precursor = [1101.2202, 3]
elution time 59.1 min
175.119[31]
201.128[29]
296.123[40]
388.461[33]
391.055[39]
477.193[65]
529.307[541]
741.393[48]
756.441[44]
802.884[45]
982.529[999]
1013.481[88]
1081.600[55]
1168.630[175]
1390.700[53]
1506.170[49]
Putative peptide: VTVLDANDNAPLFTPSEYSVSVPENIPVGTR
Confidence: tentative
Observed mass: 3300.639 Da
Interpreted peaks:
m/z 982.53: y9
m/z 529.31: y5
m/z 1168.63: y11
m/z 1013.48: b10
m/z 1081.60: y10
m/z 756.44: y7
m/z 175.12: y1

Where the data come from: Sample origin: Homo sapiens. Digested with trypsin. Frag. method: HCD.